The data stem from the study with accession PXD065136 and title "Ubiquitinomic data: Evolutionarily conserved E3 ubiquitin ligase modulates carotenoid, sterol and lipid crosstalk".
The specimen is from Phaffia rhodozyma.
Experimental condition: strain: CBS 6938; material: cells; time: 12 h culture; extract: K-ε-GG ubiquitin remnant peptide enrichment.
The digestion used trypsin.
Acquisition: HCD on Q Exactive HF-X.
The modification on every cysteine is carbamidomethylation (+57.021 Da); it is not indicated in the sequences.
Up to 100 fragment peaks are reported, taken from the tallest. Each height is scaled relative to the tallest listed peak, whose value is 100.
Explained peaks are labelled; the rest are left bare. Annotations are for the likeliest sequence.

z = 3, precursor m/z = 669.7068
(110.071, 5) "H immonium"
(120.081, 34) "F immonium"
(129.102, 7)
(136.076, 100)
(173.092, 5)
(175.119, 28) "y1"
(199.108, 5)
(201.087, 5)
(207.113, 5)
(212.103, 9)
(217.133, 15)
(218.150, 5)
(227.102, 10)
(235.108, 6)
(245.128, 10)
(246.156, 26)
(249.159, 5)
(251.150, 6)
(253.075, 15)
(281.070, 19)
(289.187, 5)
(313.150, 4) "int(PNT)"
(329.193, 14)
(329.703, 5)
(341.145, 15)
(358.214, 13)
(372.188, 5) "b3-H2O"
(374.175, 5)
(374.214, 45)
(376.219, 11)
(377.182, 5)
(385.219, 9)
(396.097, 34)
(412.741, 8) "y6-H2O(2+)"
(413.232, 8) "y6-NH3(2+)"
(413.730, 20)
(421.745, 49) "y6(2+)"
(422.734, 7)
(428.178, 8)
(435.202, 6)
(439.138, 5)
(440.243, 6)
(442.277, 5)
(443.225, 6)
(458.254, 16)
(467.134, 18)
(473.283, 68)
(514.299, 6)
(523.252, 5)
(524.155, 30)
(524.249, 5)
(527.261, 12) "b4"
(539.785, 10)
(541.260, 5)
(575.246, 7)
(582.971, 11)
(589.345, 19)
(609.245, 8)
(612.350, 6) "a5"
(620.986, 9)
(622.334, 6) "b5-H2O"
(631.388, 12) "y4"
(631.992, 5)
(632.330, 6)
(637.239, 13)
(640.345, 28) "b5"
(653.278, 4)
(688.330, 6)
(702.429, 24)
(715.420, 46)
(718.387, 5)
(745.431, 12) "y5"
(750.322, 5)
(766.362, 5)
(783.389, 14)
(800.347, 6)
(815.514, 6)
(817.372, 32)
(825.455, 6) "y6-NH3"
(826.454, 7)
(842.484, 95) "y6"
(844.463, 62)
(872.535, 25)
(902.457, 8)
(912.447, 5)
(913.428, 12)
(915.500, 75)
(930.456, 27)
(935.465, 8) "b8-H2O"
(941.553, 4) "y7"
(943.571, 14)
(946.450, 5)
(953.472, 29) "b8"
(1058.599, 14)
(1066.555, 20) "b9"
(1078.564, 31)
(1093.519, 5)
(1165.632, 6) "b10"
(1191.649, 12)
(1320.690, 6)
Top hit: EFLHLPSEIVPNTLK[GG]R (prob. 99%)
Calculated mass: 2006.0949 Da
Backbone bonds with an ion: 8 of 15
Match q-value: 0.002
Protein: 40s ribosomal protein s10 (A0A0F7SJT0)
Observed mass: 2006.099 Da
Order not shown by the fragments: E1-H4, P6-E8, T13-K15